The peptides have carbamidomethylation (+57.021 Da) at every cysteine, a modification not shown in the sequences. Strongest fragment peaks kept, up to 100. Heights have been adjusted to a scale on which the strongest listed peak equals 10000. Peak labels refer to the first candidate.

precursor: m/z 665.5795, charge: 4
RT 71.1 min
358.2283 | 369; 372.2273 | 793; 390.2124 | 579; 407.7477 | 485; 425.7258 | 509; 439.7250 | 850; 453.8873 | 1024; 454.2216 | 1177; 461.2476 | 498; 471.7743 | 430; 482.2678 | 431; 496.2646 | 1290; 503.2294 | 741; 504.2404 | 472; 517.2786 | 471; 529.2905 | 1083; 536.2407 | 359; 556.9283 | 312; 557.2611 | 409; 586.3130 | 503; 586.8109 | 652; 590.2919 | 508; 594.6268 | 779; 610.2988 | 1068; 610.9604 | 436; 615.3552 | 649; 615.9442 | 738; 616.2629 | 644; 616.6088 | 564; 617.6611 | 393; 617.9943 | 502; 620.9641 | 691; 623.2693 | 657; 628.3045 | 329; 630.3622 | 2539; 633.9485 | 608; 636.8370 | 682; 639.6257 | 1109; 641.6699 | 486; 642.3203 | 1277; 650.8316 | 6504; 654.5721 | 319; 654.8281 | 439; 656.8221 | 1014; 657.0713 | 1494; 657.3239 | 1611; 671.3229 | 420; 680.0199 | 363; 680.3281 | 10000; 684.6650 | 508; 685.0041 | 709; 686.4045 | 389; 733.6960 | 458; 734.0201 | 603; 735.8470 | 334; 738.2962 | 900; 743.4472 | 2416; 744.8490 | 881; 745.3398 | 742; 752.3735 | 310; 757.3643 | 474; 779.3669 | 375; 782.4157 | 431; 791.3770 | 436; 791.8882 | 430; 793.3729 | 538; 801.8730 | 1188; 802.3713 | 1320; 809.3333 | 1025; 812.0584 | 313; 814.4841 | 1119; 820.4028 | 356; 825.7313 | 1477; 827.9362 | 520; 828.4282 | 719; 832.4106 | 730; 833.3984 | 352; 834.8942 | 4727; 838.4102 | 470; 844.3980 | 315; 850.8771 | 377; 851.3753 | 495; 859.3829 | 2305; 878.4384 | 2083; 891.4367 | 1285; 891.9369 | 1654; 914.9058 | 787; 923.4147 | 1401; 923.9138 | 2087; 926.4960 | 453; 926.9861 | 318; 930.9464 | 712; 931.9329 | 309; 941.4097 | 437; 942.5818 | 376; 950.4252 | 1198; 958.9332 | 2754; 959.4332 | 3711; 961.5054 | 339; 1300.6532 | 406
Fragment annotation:
536.2407  y4
623.2693  y5 +S
738.2962  y6 +D
809.3333  y7 +A
503.2294  y9²⁺ +PV
680.3281  y12²⁺ +PEK
453.8873  y12³⁺
744.8490  y13²⁺ +E
801.8730  y14²⁺ +N
859.3829  y15²⁺ +D
923.4147  y16²⁺ +Q
615.9442  y16³⁺
958.9332  y17²⁺ +A
639.6257  y17³⁺
812.0584  y21³⁺
844.3980  y22³⁺ +P
517.2786  b4
630.3622  b5 +L
743.4472  b6 +I
372.2273  b6²⁺
814.4841  b7 +A
407.7477  b7²⁺
471.7743  b8²⁺ +Q
529.2905  b9²⁺ +D
586.3130  b10²⁺ +N
1300.6532  b11 +E
650.8316  b11²⁺
827.9362  b14²⁺ +PEK
617.6611  b16³⁺ +PV
961.5054  b17²⁺ +A
671.3229  y12-H2O²⁺
735.8470  y13-H2O²⁺
850.8771  y15-NH3²⁺
914.9058  y16-NH3²⁺
950.4252  y17-NH3²⁺
642.3203  b11-NH3²⁺
615.3552  internal-PYQLI
454.2216  y12³⁺ isotope
586.8109  b10²⁺ isotope
617.9943  b16³⁺ isotope
802.3713  y14²⁺ isotope
851.3753  y15-NH3²⁺ isotope
923.9138  y16²⁺ isotope
959.4332  y17²⁺ isotope
Likeliest peptide: KPYQLIAQDNEPEKPVADSET[Formyl]KM 0.70; else KPYQLIAQDNEPEKPVADS[Formyl]ETKM 0.15
Source protein: Excitatory amino acid transporter 1 (Slc1a3, P56564)
Residues: 521-543
Organism: Mus musculus
Measured neutral mass: 2658.289 Da

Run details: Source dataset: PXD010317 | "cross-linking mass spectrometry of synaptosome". Origin (species): Mus musculus. Synaptosomes/microsomes isolated by sucrose-gradient centrifugation, cross-linked with 1 mM DSSO, reduced, alkylated, Lys-C/trypsin digested, SCX fractionated; C18 reversed-phase LC on Orbitrap with CID-MS2-MS3-ETD-MS2 acquisition. Sample details: run type: fraction series; strain: C57BL/6; material: cerebellum; extract: synaptosome fraction; treatment: DSSO cross-linking; fraction: SCX fraction 17. Protein digestion was performed with trypsin. Instrument used: LTQ Orbitrap Elite. Fragmentation used: CID.